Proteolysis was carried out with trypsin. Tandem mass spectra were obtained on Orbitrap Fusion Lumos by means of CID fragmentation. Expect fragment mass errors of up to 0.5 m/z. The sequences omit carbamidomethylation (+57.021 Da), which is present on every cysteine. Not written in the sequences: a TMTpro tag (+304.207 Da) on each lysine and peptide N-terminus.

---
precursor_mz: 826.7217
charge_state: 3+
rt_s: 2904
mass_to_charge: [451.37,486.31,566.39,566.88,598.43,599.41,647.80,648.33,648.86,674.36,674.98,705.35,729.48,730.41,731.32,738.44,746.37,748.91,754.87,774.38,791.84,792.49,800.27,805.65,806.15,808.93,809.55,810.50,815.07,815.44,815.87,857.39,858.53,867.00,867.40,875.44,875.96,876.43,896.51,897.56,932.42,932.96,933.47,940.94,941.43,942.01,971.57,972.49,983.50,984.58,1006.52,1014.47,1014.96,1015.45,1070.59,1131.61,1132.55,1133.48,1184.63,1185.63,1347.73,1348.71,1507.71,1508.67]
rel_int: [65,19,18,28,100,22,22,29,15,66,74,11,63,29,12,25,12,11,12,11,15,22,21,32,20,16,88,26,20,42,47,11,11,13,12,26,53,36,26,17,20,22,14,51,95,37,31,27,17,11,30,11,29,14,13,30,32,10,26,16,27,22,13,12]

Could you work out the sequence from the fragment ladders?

Precursor m/z = 826.7217, charge = 3+, neutral mass = 2477.143 Da.

y series, read from the C-terminus, beginning at water plus a proton (19.018):
y1 451.37: +432.35 = K(+304.21)
y2 598.43: +147.06 = tentatively F, or M(+15.99)
y3 729.48: +131.05 = M
y4 857.39: +127.91 = Q
y5 971.57: +114.18 = N
y6 1131.61: +160.04 = C(+57.02)
End of the y ladder to MH+: 1346.54 = a gap (residues unknown)

The b-ion series, read from the N-terminus, with a start of 1.007 (one proton):
b ion 738.44: +737.43 = a gap (residues unknown)
b ion 809.55: +71.11 = A
b ion 896.51: +86.96 = S
b ion 983.50: +86.99 = S
b ion 1070.59: +87.09 = S
b ion 1184.63: +114.04 = N
b ion 1347.73: +163.10 = Y
b ion 1507.71: +159.98 = C(+57.02)

These singly charged ions give only part of the sequence: {737.43}ASSSNYCNQM{147.06}K.

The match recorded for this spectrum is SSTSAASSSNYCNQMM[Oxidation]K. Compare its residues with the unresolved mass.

[TMTpro]-SSTSA accounts for the 737.43 gap (calc. 737.388).
M[Oxidation] accounts for the 147.06 gap (calc. 147.035).
Whole peptide: calculated 2477.148 Da, measured 2477.143.

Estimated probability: 99%
Marked peaks: y2 (598.43); b6 (809.55); b11^2+ (674.36); y1 (451.37); y3 (729.48); b15^2+ (940.94); y5 (971.57); y6 (1131.61); y3 13C (730.41); b11 (1347.73); b6 13C (810.50); b7 (896.51); b10 (1184.63); b14^2+ (875.44); b5 (738.44); y2 13C (599.41); b11 13C (1348.71); y5^2+ (486.31); y6^2+ (566.39); b8 (983.50); b7 13C (897.56); b10 13C (1185.63); y10^2+ (791.84); b9 (1070.59); b12 (1507.71); b12 13C (1508.67); y4 (857.39); b8 13C (984.58); b16^2+ (1014.47)